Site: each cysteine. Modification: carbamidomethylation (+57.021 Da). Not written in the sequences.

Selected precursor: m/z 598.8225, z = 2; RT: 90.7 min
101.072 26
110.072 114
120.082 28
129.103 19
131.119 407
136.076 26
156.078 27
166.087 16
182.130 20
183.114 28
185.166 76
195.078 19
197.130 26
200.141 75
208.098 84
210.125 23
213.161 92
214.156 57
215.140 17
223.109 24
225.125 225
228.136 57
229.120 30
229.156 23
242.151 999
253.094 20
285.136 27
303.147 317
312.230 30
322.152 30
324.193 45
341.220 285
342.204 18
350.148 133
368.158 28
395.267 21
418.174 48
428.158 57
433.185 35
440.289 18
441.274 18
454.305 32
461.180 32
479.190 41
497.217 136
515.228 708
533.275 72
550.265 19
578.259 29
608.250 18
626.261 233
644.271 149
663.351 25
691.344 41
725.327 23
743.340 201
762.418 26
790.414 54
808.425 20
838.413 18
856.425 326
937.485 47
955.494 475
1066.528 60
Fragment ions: {"y1": 166.087, "y2": 303.147, "y3": 418.174, "y4": 515.228, "y5": 644.271, "y6": 743.340, "y7": 856.425, "y8": 955.494, "b2": 242.151, "b3": 341.220, "b4": 454.305, "y2-H2O": 285.136, "y4-H2O": 497.217, "y5-H2O": 626.261, "y6-H2O": 725.327, "y7-H2O": 838.413, "y8-H2O": 937.485, "y9-NH3": 1066.528, "y9-H2O^2": 533.275, "b2-NH3": 225.125, "b3-NH3": 324.193, "a2": 214.156, "int. VL-CO": 185.166, "int. QV-CO": 200.141, "int. VL": 213.161, "int. QV": 228.136, "int. VE": 229.120, "int. DH": 253.094, "int. VLV": 312.230, "int. LVE": 342.204, "int. PDH": 350.148, "int. QVLV": 440.289, "int. VLVE": 441.274, "int. EPDH": 479.190, "imm(Q)": 101.072, "imm(H)": 110.072, "imm(F)": 120.082}
ID: IQVLVEPDHF (confidence 0.99)
Monoisotopic mass: 1195.6237 Da
Matched intensity: 82%
Bonds covered: 8 of 9
Source protein: Galectin-3 (LGALS3, P17931)
Observed mass: 1195.630 Da
Residues the ladder does not order: I1-Q2

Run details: Organism of origin: Homo sapiens. Sample details: material: saliva; clinical group: healthy; fraction: 4. Ions fragmented via HCD.